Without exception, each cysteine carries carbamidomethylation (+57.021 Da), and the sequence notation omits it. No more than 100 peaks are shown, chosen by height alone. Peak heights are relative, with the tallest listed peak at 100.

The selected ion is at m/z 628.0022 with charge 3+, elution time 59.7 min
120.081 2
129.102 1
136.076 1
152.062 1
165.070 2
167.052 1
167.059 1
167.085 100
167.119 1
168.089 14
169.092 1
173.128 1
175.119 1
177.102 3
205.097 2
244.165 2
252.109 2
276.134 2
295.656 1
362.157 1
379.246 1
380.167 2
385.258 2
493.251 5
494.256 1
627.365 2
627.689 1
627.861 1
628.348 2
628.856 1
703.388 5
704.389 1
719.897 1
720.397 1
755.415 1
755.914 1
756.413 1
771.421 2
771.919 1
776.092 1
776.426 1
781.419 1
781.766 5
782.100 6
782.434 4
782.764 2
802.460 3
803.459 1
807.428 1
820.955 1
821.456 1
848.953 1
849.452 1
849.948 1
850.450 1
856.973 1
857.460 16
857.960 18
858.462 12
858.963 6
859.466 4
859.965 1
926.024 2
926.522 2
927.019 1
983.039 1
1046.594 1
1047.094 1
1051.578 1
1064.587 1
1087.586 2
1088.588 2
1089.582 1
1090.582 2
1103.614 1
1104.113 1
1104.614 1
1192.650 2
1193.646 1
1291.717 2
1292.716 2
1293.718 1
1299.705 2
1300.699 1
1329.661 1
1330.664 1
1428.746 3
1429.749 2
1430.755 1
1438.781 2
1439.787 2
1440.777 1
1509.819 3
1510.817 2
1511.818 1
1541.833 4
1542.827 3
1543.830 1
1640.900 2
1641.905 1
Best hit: RPSVGSQSNQAGQGKRPK (less likely, 20%); alternatively TLSVSSKN(+0.98)ISLHGDGPLR (less likely, 10%); alternatively anything else (more likely than not, 70%)
More than one sequence is compatible with the scan.
Ions assigned, taking the likeliest candidate: 129.10 is y1-H2O; 244.17 is y2; 771.42 is y15 2+; 771.92 is y15 2+ M+1; 1541.83 is y15; 1542.83 is y15 M+1; 1543.83 is y15 M+2

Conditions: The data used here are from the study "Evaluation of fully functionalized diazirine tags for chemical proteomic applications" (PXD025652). Sample species: Homo sapiens. Peptides were produced with trypsin as the protease. Acquired on Orbitrap Fusion Lumos with HCD.